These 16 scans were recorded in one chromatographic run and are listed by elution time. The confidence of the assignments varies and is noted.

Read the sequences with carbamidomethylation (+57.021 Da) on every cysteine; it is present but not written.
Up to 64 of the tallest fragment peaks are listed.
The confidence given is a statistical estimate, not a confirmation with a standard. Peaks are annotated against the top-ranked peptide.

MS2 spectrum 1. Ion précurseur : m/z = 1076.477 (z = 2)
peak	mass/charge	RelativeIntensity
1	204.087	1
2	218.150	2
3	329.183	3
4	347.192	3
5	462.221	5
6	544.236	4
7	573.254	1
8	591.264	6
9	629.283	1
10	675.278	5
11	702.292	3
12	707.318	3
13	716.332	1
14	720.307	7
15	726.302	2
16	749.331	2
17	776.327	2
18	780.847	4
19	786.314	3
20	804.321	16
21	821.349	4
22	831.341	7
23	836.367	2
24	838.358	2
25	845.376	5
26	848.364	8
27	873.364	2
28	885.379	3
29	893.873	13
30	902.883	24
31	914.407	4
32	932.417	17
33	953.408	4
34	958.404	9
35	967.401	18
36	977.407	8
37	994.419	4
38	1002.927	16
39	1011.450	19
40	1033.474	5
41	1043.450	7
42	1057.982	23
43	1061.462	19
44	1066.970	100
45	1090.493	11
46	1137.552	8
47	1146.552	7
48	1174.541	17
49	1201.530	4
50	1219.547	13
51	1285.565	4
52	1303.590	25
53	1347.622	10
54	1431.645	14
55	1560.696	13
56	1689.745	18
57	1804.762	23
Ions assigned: 218.150 [y2 +AK]; 347.192 [y3 +E]; 462.221 [y4 +D]; 591.264 [y5 +E]; 720.307 [y6 +E]; 848.364 [y7 +Q]; 977.407 [y8 +E]; 1090.493 [y9 +L]; 1219.547 [y10 +E]; 1347.622 [y11 +K]; 1011.450 [y16²⁺]; 544.236 [b4]; 675.278 [b5 +M]; 804.321 [b6 +E]; 932.417 [b7 +K]; 1061.462 [b8 +E]; 1174.541 [b9 +L]; 1303.590 [b10 +E]; 1431.645 [b11 +Q]; 716.332 [b11²⁺]; 1560.696 [b12 +E]; 780.847 [b12²⁺]; 1689.745 [b13 +E]; 845.376 [b13²⁺]; 1804.762 [b14 +D]; 902.883 [b14²⁺]; 967.401 [b15²⁺ +E]; 1002.927 [b16²⁺ +A]; 329.183 [y3-H2O]; 573.254 [y5-H2O]; 702.292 [y6-H2O]; 831.341 [y7-NH3]; 1201.530 [y10-H2O]; 786.314 [b6-H2O]; 914.407 [b7-H2O]; 1043.450 [b8-H2O]; 1285.565 [b10-H2O]; 707.318 [b11-H2O²⁺]; 836.367 [b13-H2O²⁺]; 893.873 [b14-H2O²⁺]; 958.404 [b15-H2O²⁺]; 994.419 [b16-NH3²⁺]; 776.327 [a6]; 1146.552 [a9]; 1066.970 [prec-H2O²⁺]
Peptide matches:
1) EREEMEKELEQEEDEAK picked at isotope +1 (confidence 99%)

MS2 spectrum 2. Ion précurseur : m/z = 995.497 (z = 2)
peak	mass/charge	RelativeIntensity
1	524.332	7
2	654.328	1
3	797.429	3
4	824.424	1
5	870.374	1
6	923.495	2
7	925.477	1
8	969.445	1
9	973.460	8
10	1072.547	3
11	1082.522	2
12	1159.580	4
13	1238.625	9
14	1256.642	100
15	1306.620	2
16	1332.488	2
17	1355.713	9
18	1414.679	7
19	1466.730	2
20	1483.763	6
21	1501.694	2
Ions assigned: 524.332 [y4]; 797.429 [y7 +GTD]; 925.477 [y8 +Q]; 1072.547 [y9 +F]; 1159.580 [y10 +S]; 1256.642 [y11 +P]; 1355.713 [y12 +V]; 1483.763 [y13 +Q]; 1238.625 [y11-H2O]; 1466.730 [y13-NH3]
Peptide matches:
1) GVTTM[Oxidation]QVPSFQGTDHVIR picked at isotope +1 (confidence 90%)

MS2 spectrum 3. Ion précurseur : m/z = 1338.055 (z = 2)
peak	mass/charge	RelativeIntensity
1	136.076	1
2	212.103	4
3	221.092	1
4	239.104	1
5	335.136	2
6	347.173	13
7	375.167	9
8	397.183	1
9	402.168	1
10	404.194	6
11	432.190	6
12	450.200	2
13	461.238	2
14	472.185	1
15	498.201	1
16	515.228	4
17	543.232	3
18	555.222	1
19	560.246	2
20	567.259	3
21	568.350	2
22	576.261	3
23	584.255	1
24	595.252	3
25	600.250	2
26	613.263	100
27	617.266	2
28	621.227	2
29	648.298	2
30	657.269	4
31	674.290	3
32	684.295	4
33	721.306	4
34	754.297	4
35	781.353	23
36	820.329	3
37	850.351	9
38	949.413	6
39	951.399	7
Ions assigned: 239.104 [y2 +GY]; 402.168 [y3 +Y]; 613.263 [y6 +PGG]; 684.295 [y7 +A]; 781.353 [y8 +P]; 221.092 [b2 +YG]; 375.167 [b4 +GP]; 560.246 [b6 +NA]; 617.266 [b7 +G]; 674.290 [b8 +G]; 951.399 [b10 +YN]; 472.185 [b5-NH3]; 657.269 [b8-NH3]; 820.329 [b9-NH3]; 347.173 [a4]; 212.103 [internal PN]; 335.136 [internal GYN]; 397.183 [internal PNAGG]; 432.190 [internal YGNP]; 136.076 [imm(Y)]
Peptide matches:
1) YGGPNAGGYNTGYNN[Deamidated]GYGNPAPGGYGY picked at isotope +2 (confidence 65%)
2) YGGPNAGGYNTGYN[Deamidated]NGYGNPAPGGYGY picked at isotope +2 (confidence 10%)
3) YGGPNAGGYNTGYNNGYGN[Deamidated]PAPGGYGY picked at isotope +2 (confidence 10%)
4) something unlisted (confidence 15%)

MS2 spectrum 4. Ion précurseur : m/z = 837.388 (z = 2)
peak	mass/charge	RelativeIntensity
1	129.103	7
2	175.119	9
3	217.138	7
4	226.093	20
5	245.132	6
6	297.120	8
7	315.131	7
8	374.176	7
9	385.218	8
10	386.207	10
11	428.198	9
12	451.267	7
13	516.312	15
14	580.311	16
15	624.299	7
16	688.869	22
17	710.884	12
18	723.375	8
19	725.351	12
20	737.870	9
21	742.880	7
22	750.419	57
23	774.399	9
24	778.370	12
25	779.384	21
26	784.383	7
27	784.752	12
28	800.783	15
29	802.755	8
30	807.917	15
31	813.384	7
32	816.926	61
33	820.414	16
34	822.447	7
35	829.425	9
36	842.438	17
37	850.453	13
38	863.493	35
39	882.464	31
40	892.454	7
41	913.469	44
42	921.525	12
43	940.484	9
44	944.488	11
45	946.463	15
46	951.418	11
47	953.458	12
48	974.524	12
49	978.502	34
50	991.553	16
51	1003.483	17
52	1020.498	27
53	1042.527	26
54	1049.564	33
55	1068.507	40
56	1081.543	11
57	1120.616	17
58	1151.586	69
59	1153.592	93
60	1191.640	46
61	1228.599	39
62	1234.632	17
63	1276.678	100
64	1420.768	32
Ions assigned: 175.119 [y1 +R]; 451.267 [y3 +YI]; 580.311 [y4 +E]; 750.419 [y6 +GI]; 863.493 [y7 +L]; 991.553 [y8 +Q]; 1151.586 [y9 +C]; 974.524 [y8-NH3]; 1234.632 [y10-CH4SO]
Peptide matches:
1) VDCM[Oxidation]CQLGIEYIR picked at isotope +1 (confidence 90%)

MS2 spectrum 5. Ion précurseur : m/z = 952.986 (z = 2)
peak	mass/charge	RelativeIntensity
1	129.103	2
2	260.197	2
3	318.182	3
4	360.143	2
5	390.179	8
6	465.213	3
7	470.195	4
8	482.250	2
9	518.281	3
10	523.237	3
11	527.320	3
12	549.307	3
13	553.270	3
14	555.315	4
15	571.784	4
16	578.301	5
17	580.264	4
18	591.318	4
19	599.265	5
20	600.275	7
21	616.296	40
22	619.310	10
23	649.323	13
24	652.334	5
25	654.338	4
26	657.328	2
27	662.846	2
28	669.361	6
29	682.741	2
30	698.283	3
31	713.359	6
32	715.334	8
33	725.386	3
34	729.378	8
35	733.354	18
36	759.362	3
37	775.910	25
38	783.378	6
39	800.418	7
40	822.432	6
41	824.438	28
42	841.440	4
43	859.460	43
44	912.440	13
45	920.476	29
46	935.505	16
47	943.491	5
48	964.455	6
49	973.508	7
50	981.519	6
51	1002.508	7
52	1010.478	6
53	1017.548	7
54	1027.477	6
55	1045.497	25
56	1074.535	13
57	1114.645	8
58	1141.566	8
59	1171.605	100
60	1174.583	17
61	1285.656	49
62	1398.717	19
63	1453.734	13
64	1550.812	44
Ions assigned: 260.197 [y2 +LK]; 518.281 [y4 +EE]; 649.323 [y5 +M]; 859.460 [y7 +PI]; 973.508 [y8 +N]; 1171.605 [y10 +PT]; 1285.656 [y11 +N]; 1398.717 [y12 +I]; 619.310 [b5]; 733.354 [b6 +N]; 1045.497 [b9 +PTN]; 571.784 [b10²⁺ +P]; 129.103 [y1-H2O]; 841.440 [y7-H2O]; 555.315 [b5-CH4SO]; 669.361 [b6-CH4SO]; 1027.477 [b9-H2O]; 591.318 [a5]; 920.476 [prec-CH4SO²⁺]; 713.359 [internal PIMEEL]
Peptide matches:
1) KTM[Oxidation]EINPTNPIMEELK picked at isotope +1 (confidence 99%)

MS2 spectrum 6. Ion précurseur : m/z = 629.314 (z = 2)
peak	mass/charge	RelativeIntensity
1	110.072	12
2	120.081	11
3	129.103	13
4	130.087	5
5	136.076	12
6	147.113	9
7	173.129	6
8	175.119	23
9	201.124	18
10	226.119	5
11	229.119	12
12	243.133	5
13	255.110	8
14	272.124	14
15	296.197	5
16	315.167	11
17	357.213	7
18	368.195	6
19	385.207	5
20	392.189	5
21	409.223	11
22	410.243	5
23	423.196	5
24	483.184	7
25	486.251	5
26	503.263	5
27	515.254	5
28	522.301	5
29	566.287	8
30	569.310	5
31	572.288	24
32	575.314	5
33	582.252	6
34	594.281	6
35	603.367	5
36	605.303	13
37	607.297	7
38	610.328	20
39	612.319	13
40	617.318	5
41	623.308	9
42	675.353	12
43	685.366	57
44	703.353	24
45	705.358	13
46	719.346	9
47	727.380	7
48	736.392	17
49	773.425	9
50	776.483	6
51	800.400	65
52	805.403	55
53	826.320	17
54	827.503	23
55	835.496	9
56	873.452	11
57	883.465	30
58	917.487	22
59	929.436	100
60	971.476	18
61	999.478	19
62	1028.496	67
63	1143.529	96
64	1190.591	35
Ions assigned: 175.119 [y1 +R]; 409.223 [y3 +YA]; 572.288 [y4 +Y]; 685.366 [y5 +L]; 800.400 [y6 +D]; 929.436 [y7 +E]; 1028.496 [y8 +V]; 1143.529 [y9 +D]; 229.119 [b2 +LD]; 392.189 [y3-NH3]; 201.124 [a2]; 136.076 [imm(Y)]
Peptide matches:
1) LDVEDLYYAR picked at isotope +1 (confidence 99%)

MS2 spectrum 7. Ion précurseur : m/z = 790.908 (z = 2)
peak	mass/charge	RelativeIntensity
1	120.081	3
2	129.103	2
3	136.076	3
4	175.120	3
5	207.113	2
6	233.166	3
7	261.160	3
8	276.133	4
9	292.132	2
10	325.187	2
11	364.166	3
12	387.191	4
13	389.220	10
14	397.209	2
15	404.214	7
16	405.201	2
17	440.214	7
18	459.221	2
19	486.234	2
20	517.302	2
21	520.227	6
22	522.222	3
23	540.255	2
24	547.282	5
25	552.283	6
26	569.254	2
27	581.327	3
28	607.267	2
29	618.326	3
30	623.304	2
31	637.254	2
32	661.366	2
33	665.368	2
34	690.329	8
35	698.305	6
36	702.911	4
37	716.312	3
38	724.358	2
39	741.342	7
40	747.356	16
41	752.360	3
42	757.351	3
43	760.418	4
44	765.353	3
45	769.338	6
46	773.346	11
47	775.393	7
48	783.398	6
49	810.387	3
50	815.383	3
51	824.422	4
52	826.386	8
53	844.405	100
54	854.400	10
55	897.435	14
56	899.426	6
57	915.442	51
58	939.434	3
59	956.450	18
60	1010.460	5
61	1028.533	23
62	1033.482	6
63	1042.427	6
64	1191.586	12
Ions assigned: 405.201 [y3 +EEK]; 520.227 [y4 +D]; 690.329 [y6 +GL]; 747.356 [y7 +G]; 844.405 [y8 +P]; 915.442 [y9 +A]; 1028.533 [y10 +I]; 1191.586 [y11 +Y]; 261.160 [b2 +LF]; 389.220 [b3 +Q]; 552.283 [b4 +Y]; 665.368 [b5 +I]; 129.103 [y1-H2O]; 387.191 [y3-H2O]; 826.386 [y8-H2O]; 897.435 [y9-H2O]; 233.166 [a2]; 276.133 [internal FQ]; 292.132 [internal QY]; 325.187 [internal PGGL]; 440.214 [internal PGGLD]; 569.254 [internal PGGLDE]; 120.081 [imm(F)]; 136.076 [imm(Y)]
Peptide matches:
1) LFQYIAPGGLDEEK picked at isotope +1 (confidence 99%)

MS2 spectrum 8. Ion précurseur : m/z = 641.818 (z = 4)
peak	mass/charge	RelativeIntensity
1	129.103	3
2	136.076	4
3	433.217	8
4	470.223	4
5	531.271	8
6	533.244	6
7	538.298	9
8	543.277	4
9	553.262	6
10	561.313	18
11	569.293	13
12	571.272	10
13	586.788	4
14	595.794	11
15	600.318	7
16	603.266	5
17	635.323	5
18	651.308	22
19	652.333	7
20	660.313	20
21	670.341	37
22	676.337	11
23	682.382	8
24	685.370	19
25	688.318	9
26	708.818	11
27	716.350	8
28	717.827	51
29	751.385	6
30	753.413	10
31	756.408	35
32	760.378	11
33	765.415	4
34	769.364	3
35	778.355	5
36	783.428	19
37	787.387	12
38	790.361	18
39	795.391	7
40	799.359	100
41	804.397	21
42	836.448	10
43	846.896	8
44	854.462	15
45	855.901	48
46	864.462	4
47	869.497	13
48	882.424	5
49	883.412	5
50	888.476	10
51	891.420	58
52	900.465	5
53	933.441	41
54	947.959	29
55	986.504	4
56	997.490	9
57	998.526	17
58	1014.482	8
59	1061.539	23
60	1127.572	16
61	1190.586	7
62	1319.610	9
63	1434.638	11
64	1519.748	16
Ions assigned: 433.217 [y4]; 561.313 [y5 +K]; 676.337 [y6 +D]; 804.397 [y7 +Q]; 933.441 [y8 +E]; 1061.539 [y9 +K]; 531.271 [y9²⁺]; 1190.586 [y10 +E]; 595.794 [y10²⁺]; 1319.610 [y11 +E]; 660.313 [y11²⁺]; 1434.638 [y12 +D]; 717.827 [y12²⁺]; 799.359 [y13²⁺ +Y]; 533.244 [y13³⁺]; 855.901 [y14²⁺ +L]; 891.420 [y15²⁺ +A]; 947.959 [y16²⁺ +I]; 997.490 [y17²⁺ +V]; 571.272 [b6]; 670.341 [b7 +V]; 783.428 [b8 +I]; 854.462 [b9 +A]; 586.788 [y10-H2O²⁺]; 651.308 [y11-H2O²⁺]; 708.818 [y12-H2O²⁺]; 790.361 [y13-H2O²⁺]; 846.896 [y14-H2O²⁺]; 553.262 [b6-H2O]; 652.333 [b7-H2O]; 765.415 [b8-H2O]; 836.448 [b9-H2O]; 543.277 [a6]; 470.223 [internal PN[Deamidated]GSI]; 569.293 [internal PN[Deamidated]GSIV]; 136.076 [imm(Y)]
Peptide matches:
1) TPN[Deamidated]GSIVIALYDEEKEQDKGNSR (confidence 90%)

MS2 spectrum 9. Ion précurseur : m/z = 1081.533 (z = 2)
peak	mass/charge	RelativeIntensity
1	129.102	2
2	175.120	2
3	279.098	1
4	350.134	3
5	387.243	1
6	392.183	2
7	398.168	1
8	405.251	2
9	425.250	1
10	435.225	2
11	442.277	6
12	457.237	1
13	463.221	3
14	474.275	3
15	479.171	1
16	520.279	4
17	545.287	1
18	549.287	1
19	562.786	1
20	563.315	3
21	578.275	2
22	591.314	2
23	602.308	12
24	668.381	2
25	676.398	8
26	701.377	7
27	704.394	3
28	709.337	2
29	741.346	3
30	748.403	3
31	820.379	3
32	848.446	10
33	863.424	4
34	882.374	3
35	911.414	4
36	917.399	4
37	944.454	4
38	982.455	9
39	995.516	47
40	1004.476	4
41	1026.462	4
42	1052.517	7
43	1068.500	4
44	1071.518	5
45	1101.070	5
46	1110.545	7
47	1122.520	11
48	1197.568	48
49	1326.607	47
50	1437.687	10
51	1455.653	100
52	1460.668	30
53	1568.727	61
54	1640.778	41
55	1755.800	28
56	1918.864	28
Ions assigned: 175.120 [y1 +R]; 442.277 [y4 +PVA]; 602.308 [y5 +C]; 701.377 [y6 +V]; 848.446 [y7 +F]; 995.516 [y8 +F]; 1110.545 [y9 +D]; 1197.568 [y10 +S]; 1326.607 [y11 +E]; 1455.653 [y12 +E]; 1568.727 [y13 +I]; 820.379 [y14²⁺ +A]; 405.251 [b3 +KIY]; 520.279 [b4 +D]; 591.314 [b5 +A]; 704.394 [b6 +I]; 425.250 [y4-NH3]; 387.243 [b3-H2O]; 944.454 [b8-H2O]; 563.315 [a5]; 676.398 [a6]; 1071.518 [prec-NH3²⁺]; 279.098 [internal YD]; 350.134 [internal YDA]; 392.183 [internal IYD]; 463.221 [internal IYDA]
Peptide matches:
1) KIYDAIEESDFFVCPVAR picked at isotope +3 (confidence 99%)

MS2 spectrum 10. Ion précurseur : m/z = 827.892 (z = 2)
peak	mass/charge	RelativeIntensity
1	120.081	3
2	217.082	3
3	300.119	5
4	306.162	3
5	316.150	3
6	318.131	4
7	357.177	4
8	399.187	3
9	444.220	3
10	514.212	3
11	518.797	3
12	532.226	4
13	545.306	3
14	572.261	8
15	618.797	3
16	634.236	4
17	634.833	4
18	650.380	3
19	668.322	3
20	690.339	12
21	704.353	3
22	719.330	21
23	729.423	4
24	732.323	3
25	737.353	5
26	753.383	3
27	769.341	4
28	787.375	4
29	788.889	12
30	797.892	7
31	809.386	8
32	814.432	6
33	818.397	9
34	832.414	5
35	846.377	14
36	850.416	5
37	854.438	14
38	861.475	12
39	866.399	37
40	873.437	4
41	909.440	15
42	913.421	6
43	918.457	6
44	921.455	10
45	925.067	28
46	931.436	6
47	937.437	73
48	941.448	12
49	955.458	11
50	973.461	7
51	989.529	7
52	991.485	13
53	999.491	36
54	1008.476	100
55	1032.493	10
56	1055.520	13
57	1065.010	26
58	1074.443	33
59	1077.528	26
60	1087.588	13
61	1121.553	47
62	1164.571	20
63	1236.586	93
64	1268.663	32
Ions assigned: 306.162 [y2 +MR]; 572.261 [y4 +HE]; 719.330 [y5 +F]; 866.399 [y6 +F]; 937.437 [y7 +A]; 1008.476 [y8 +A]; 1121.553 [y9 +L]; 1236.586 [y10 +D]; 618.797 [y10²⁺]; 217.082 [b2 +SE]; 318.131 [b3 +T]; 532.226 [b5 +VD]; 300.119 [b3-H2O]; 399.187 [b4-H2O]; 514.212 [b5-H2O]; 316.150 [internal TVD]; 120.081 [imm(F)]
Peptide matches:
1) SETVDLAAFFHEMR picked at isotope +2 (confidence 99%)

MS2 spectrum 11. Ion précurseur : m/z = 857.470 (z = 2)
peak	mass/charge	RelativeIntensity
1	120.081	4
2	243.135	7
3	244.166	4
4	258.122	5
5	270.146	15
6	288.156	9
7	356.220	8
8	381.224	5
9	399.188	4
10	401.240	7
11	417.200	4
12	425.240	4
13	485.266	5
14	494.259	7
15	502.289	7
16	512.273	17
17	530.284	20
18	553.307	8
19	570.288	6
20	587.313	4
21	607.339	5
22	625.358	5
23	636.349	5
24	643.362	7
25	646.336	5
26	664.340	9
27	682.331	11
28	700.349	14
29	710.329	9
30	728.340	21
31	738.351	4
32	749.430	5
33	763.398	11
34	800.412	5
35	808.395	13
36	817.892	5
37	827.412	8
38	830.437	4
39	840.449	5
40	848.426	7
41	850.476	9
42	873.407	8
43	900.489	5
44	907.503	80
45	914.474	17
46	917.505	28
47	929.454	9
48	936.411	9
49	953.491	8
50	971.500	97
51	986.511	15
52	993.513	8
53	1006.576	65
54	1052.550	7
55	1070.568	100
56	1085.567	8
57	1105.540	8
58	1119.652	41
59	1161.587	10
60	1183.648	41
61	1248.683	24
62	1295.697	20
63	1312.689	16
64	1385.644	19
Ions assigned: 244.166 [y2 +PK]; 381.224 [y3 +H]; 553.307 [y5 +AT]; 700.349 [y6 +M[Oxidation]]; 914.474 [y8 +TL]; 971.500 [y9 +G]; 1070.568 [y10 +V]; 1183.648 [y11 +I]; 1312.689 [y12 +E]; 288.156 [b3 +SSL]; 401.240 [b4 +L]; 530.284 [b5 +E]; 643.362 [b6 +I]; 636.349 [y6-CH4SO]; 682.331 [y6-H2O]; 749.430 [y7-CH4SO]; 850.476 [y8-CH4SO]; 907.503 [y9-CH4SO]; 953.491 [y9-H2O]; 1052.550 [y10-H2O]; 1119.652 [y11-CH4SO]; 270.146 [b3-H2O]; 512.273 [b5-H2O]; 625.358 [b6-H2O]; 502.289 [a5]; 243.135 [internal LE]; 356.220 [internal LLE]
Peptide matches:
1) SSLLEIVGTLM[Oxidation]ATHPK picked at isotope +1 (confidence 99%)

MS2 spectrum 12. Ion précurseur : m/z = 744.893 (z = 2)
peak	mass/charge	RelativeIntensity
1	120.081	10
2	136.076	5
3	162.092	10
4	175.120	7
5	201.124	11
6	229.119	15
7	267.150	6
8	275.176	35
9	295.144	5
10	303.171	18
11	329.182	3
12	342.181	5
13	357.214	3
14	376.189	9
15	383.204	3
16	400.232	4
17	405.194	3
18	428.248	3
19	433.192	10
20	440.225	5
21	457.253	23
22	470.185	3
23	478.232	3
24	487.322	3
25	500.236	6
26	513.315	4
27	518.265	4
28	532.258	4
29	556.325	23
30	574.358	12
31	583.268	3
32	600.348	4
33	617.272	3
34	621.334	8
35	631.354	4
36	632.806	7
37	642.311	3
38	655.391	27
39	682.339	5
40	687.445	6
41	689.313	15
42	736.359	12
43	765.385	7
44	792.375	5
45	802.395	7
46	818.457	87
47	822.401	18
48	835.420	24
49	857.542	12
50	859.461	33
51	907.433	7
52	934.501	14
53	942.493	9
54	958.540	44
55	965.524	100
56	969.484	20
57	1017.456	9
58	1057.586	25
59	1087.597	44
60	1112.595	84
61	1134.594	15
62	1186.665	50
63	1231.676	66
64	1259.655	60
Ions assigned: 175.120 [y1 +R]; 400.232 [y3 +PQ]; 457.253 [y4 +G]; 556.325 [y5 +V]; 655.391 [y6 +V]; 818.457 [y7 +Y]; 965.524 [y8 +F]; 1112.595 [y9 +F]; 1259.655 [y10 +F]; 229.119 [b2 +VE]; 376.189 [b3 +F]; 383.204 [y3-NH3]; 440.225 [y4-NH3]; 201.124 [a2]; 267.150 [internal FF-CO]; 295.144 [internal FF]; 120.081 [imm(F)]; 136.076 [imm(Y)]
Peptide matches:
1) VEFFFYVVGPQR picked at isotope +1 (confidence 99%)

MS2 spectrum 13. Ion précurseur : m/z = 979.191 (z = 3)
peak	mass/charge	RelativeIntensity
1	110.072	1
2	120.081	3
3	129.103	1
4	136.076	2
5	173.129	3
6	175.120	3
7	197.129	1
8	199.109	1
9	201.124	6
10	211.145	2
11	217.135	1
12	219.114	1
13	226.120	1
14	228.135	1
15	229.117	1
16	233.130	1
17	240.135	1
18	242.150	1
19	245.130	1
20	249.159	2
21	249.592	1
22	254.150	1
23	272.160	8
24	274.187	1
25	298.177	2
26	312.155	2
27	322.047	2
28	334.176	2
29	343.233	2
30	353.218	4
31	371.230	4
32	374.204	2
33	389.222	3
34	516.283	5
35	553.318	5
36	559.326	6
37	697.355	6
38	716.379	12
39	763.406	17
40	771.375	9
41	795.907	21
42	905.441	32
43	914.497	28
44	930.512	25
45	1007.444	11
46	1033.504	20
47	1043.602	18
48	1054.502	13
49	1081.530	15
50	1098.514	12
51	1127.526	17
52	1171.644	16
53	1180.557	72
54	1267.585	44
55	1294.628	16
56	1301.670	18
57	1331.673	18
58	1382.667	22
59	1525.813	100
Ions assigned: 175.120 [y1 +R]; 553.318 [y4 +HQL]; 716.379 [y5 +Y]; 930.512 [y7 +TL]; 1043.602 [y8 +L]; 1171.644 [y9 +Q]; 1525.813 [y12 +PQE]; 763.406 [y12²⁺]; 201.124 [b2 +SL]; 272.160 [b3 +A]; 371.230 [b4 +V]; 254.150 [b3-H2O]; 353.218 [b4-H2O]; 516.283 [b5-H2O]; 173.129 [a2]; 343.233 [a4]; 334.176 [internal AVY]; 697.355 [internal PQEQLT]; 110.072 [imm(H)]; 120.081 [imm(F)]; 136.076 [imm(Y)]
Peptide matches:
1) SLAVYIQFLDTASPQEQLTLYHQLR picked at isotope +1 (confidence 90%)

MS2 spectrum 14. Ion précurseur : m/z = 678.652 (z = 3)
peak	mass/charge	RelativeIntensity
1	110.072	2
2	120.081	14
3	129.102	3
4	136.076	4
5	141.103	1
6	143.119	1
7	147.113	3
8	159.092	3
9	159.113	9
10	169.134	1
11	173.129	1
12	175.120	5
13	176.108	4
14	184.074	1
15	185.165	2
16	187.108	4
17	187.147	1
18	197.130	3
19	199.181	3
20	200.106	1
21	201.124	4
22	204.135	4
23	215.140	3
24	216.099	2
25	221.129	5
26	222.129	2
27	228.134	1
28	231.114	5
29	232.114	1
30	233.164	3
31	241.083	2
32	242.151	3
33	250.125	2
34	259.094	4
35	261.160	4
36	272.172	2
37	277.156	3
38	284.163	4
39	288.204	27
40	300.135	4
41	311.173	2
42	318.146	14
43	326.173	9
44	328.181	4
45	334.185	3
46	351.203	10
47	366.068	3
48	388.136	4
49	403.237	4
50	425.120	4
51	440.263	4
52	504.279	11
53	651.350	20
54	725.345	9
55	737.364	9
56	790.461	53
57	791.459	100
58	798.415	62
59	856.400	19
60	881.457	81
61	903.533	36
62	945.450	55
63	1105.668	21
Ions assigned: 175.120 [y1 +R]; 288.204 [y2 +L]; 403.237 [y3 +D]; 504.279 [y4 +T]; 651.350 [y5 +F]; 326.173 [y5²⁺]; 798.415 [y6 +F]; 945.450 [y7 +M[Oxidation]]; 187.108 [b2 +SV]; 881.457 [y7-CH4SO]; 159.113 [a2]; 388.136 [internal EEE]; 120.081 [imm(F)]; 159.092 [imm(W)]
Peptide matches:
1) SVEEEWNTLM[Oxidation]FFTDLR picked at isotope +1 (confidence 98%)

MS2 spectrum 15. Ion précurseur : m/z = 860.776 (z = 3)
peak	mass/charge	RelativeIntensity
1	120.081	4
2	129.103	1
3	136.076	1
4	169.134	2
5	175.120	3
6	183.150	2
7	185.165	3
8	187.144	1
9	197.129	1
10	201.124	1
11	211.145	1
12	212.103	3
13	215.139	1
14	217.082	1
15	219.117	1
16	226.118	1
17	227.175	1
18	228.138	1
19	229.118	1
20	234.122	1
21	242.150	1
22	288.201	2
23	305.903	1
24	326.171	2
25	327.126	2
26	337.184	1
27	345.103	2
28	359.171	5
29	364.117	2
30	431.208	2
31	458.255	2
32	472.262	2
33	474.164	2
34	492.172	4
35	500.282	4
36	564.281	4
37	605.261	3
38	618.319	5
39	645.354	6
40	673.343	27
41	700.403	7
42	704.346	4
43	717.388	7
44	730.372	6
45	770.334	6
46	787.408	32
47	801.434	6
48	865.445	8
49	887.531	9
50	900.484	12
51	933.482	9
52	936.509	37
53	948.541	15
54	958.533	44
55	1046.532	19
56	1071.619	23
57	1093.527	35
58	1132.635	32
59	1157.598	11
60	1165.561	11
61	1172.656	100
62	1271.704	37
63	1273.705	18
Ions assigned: 618.319 [y5]; 717.388 [y6 +V]; 958.533 [y9 +VAA]; 1071.619 [y10 +I]; 1172.656 [y11 +T]; 492.172 [b5]; 129.103 [y1-H2O]; 327.126 [b4-H2O]; 474.164 [b5-H2O]; 242.150 [internal VAA]; 345.103 [internal DDN]; 364.117 [internal SEM[Oxidation]]; 120.081 [imm(F)]
Peptide matches:
1) GASEM[Oxidation]VLLDDNFVTIVAAVEEGRK picked at isotope +1 (confidence 85%)
2) something unlisted (confidence 15%)

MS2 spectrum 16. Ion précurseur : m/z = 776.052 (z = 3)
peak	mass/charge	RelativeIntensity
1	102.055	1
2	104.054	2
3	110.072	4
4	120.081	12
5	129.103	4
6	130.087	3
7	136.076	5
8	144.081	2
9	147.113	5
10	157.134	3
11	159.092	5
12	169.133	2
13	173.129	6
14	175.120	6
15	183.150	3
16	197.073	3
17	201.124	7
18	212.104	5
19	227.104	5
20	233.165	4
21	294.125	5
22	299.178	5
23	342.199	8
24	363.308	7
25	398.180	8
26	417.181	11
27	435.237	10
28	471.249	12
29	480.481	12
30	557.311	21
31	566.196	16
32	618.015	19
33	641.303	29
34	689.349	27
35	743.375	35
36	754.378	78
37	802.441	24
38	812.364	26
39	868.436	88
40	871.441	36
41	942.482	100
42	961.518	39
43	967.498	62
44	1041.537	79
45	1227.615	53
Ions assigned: 147.113 [y1 +K]; 557.311 [y5]; 743.375 [y6 +W]; 871.441 [y7 +Q]; 942.482 [y8 +A]; 1041.537 [y9 +V]; 1227.615 [y11 +DA]; 212.104 [b2 +NP]; 398.180 [b3 +W]; 868.436 [b7]; 967.498 [b8 +V]; 129.103 [y1-H2O]; 130.087 [y1-NH3]; 417.181 [internal VMDA]; 471.249 [internal EDLL]; 754.378 [internal PWEDLL]; 102.055 [imm(E)]; 104.054 [imm(M)]; 110.072 [imm(H)]; 159.092 [imm(W)]
Peptide matches:
1) NPWEDLLVMDAVAQWHTATK picked at isotope +1 (confidence 99%)

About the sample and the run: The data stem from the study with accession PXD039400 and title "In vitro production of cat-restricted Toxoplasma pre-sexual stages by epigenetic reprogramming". The study's record names Homo sapiens and Toxoplasma gondii RH. Experimental condition: strain: RH AP2XII-1 mAID / AP2XI-2 mAID; material: infected human foreskin fibroblast cells; genotype: AP2XII-1 and AP2XI-2 conditional double knockdown (auxin-inducible degron); treatment: indole-3-acetic acid (AP2 depletion); time: 48 h; medium: DMEM with 10% fetal bovine serum. The protease here was trypsin. The instrument in this experiment was Q Exactive HF.